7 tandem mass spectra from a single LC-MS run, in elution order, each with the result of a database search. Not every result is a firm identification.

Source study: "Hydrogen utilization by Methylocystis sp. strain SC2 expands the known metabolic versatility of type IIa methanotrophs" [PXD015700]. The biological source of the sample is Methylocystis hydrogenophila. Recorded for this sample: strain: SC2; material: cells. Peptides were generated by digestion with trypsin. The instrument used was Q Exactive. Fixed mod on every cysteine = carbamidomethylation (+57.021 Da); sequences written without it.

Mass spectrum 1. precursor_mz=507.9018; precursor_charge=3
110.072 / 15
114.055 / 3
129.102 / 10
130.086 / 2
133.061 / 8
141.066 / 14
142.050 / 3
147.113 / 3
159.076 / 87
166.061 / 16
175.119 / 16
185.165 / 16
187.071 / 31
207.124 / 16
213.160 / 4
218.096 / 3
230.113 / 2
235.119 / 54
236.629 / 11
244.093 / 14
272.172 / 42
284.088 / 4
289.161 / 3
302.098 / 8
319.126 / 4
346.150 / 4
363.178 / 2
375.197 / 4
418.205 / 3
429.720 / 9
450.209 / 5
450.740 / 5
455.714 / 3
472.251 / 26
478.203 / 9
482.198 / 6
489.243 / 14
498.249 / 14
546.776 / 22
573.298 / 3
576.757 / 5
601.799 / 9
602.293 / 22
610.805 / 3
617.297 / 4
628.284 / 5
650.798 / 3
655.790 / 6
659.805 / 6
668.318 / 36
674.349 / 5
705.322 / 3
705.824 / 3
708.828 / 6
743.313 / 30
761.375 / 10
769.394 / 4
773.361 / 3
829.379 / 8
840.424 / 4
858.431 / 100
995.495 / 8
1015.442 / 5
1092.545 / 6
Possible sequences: no confident match

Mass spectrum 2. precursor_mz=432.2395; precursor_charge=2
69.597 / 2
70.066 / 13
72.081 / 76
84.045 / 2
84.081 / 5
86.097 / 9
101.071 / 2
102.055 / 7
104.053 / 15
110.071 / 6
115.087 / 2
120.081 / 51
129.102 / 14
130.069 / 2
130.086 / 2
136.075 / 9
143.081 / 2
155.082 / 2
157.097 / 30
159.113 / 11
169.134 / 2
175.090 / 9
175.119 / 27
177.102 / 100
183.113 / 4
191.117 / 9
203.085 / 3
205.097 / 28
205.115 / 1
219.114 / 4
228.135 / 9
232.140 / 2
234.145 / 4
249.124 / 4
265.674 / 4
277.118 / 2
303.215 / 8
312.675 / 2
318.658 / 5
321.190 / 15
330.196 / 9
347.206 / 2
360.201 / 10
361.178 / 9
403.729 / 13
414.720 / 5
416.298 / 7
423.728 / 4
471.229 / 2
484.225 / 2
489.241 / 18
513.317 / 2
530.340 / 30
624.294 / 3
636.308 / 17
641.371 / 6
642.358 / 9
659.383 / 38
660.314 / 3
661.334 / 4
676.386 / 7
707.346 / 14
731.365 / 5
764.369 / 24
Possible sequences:
* GFENLKR (95%)
Calculated monoisotopic mass: 862.4661 Da; Share of listed intensity explained: 51%
Interpreted peaks:
immonium E-H2O: 84.045
immonium K-NH3: 84.081
immonium L/I: 86.097
immonium E: 102.055
immonium F: 120.081
y1+: 175.119
a2+: 177.102
b2+: 205.097
internal-FE-CO: 249.124
y4++: 265.674
internal-FE: 277.118
y2+: 303.215
y5-H2O++: 321.190
y5++: 330.196
y6++: 403.729
y3+: 416.298
precursor-NH3++: 423.728
y4-NH3+: 513.317
y4+: 530.340
y5-H2O+: 641.371
y5-NH3+: 642.358
y5+: 659.383
Apparently also in the isolation window: VGAFEQGR, 2+, precursor 432.22. Ions: b2+ 157.097, b3+ 228.135, y2+ 232.140, y3+ 360.201, y4+ 489.241, y5+ 636.308, y6+ 707.346, y7+ 764.369

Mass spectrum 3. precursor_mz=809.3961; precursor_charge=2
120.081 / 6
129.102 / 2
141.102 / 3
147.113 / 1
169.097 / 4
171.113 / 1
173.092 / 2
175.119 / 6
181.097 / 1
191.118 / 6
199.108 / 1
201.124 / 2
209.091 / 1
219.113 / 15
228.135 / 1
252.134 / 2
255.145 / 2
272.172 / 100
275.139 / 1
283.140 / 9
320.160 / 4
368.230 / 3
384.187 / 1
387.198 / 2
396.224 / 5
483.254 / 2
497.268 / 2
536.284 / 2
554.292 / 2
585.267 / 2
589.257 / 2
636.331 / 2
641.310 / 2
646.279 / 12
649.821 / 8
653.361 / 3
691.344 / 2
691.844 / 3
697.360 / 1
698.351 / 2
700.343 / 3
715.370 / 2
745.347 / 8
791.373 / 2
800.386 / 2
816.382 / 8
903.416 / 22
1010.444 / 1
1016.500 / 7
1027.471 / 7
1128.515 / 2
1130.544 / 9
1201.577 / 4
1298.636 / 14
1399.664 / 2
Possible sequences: no peptide assigned

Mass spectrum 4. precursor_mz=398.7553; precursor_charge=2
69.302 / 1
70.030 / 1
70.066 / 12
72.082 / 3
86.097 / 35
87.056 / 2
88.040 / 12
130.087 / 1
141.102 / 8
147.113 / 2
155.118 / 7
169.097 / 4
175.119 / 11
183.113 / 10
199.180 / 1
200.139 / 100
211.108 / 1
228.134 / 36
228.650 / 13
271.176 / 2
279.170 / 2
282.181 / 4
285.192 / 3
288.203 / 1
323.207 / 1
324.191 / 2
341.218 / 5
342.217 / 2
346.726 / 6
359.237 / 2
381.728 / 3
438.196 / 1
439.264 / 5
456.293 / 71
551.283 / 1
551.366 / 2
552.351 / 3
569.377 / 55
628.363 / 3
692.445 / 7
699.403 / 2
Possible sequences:
* GGLIALPR (35%)
* another sequence or form (65%)
Interpreted peaks:
immonium P: 70.066
immonium L/I: 86.097
a2+: 87.056
y1+: 175.119
a3+: 200.139
b3+: 228.134
y4++: 228.650
internal-ALP: 282.181
y5++: 285.192
b4-H2O+: 323.207
b4+: 341.218
y4-NH3+: 439.264
y4+: 456.293
y5-NH3+: 552.351
y5+: 569.377

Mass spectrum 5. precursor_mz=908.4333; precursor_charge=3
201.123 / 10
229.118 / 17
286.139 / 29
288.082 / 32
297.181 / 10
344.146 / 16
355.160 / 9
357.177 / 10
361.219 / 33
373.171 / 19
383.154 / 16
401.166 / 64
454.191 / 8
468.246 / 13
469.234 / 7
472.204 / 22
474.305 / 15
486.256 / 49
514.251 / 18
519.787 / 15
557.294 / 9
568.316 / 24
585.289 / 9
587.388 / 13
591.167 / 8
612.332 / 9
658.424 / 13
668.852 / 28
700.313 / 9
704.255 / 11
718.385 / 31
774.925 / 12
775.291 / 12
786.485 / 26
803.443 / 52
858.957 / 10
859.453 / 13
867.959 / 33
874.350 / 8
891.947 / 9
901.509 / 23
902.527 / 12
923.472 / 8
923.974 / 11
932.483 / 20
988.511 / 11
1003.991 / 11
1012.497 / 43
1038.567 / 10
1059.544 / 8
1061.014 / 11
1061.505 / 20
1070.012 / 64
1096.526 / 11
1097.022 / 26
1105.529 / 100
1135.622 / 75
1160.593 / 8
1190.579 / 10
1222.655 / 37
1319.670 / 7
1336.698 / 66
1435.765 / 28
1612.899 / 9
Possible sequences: no confident match

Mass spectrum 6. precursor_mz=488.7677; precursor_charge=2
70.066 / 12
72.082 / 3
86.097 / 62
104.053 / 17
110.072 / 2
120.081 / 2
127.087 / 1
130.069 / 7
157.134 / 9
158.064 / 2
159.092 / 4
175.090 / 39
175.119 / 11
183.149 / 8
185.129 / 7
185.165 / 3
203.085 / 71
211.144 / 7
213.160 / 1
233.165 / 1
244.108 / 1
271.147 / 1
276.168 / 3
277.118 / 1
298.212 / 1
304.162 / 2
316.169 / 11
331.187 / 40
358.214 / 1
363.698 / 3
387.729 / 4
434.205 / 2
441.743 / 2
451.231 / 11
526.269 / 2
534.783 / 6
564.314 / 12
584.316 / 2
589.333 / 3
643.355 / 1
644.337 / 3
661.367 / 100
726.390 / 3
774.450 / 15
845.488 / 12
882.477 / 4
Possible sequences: no reliable match

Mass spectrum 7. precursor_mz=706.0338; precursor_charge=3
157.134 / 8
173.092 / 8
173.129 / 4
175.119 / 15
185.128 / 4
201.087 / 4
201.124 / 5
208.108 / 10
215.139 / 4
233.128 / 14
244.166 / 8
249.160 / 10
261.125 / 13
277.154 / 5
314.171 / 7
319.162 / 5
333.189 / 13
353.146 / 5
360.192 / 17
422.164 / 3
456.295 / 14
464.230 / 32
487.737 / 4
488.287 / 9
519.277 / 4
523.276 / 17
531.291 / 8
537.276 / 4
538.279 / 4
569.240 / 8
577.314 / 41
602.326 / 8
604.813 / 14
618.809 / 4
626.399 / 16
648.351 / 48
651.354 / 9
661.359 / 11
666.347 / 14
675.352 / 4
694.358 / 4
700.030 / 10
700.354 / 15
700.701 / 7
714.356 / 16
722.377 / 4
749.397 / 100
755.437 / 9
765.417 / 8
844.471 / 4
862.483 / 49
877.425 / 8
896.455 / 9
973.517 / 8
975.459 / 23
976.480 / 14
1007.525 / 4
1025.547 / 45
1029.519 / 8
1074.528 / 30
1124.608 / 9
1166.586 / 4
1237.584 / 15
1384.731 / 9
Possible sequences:
* QPGSSFKPYVYLTALMTGR (99%)
Calculated monoisotopic mass: 2115.0823 Da; Share of listed intensity explained: 71%
Interpreted peaks:
internal-AL-CO: 157.134
internal-TA: 173.092
y1+: 175.119
internal-AL: 185.128
b2-H2O+: 208.108
internal-LT: 215.139
internal-PY-CO: 233.128
internal-YL-CO: 249.160
internal-PY: 261.125
internal-YL: 277.154
y3+: 333.189
b4-NH3+: 353.146
internal-PYV: 360.192
y4+: 464.230
b9-H2O++: 487.737
internal-KPYV: 488.287
b10-H2O++: 537.276
y5+: 577.314
b11-H2O++: 618.809
y6+: 648.351
b12-H2O++: 675.352
precursor-H2O+++: 700.030
precursor-NH3+++: 700.354
b7-H2O+: 714.356
y7+: 749.397
y8-H2O+: 844.471
y8+: 862.483
b9-NH3+: 975.459
y9+: 1025.547
b10-NH3+: 1074.528
y10+: 1124.608
b11-NH3+: 1237.584
y12+: 1384.731
Apparently also in the isolation window: VAPPLTELSYASMEGLPLAR, 3+, precursor 705.71. Ions: y4+ 456.295, y6+ 626.399, y7+ 755.437, y9+ 973.517